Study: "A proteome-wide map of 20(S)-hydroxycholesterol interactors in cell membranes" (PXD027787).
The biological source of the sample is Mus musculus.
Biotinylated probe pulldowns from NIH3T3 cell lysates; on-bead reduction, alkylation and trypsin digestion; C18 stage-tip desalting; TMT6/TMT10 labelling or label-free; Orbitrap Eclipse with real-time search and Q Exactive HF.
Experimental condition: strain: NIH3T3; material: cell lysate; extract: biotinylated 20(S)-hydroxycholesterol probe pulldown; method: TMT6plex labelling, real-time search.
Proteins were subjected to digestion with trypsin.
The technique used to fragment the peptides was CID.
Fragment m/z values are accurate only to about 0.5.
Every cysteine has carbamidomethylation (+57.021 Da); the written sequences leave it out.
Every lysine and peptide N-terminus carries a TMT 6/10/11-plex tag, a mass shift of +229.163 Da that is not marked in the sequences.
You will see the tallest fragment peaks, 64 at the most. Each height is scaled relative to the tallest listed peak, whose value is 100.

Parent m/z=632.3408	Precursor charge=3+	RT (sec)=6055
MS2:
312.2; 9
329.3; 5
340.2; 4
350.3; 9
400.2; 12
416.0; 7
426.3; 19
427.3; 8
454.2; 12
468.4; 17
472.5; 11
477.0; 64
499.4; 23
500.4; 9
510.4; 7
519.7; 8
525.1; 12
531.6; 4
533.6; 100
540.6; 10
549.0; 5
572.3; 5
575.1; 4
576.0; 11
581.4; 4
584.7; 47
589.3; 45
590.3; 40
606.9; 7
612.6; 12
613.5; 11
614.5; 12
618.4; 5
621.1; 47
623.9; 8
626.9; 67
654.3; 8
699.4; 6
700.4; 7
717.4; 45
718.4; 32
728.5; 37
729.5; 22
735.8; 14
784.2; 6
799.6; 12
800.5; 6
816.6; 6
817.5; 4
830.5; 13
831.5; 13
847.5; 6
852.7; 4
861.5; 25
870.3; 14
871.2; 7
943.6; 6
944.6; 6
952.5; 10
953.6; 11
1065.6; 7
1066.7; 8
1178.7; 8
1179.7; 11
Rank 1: VAVNDAH[Oxidation]LLQYNHR, 0.90
Mods: oxidation on H7
Elemental formula: C80[13C]4H132N25[15N]O24
Mass error: -0.3 ppm
Explained intensity: 51%
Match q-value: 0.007
Source protein: Galectin-3 (Lgals3, P16110)
Taxon: Mus musculus
Fragment ions: y2 312.2 | y3 426.3 | y4 589.3 | y5 717.4 | y6 830.5 | y7 943.6 | y7++ 472.5 | y8++ 549.0 | y9++ 584.7 | b1 329.3 | b3 499.4 | b5 728.5 | b6 799.6 | b7 952.5 | b7++ 477.0 | b8 1065.6 | b8++ 533.6 | b9 1178.7 | b11++ 735.8 | y4-NH3 572.3 | y3 isotope 427.3 | b3 isotope 500.4 | b5 isotope 729.5 | b6 isotope 800.5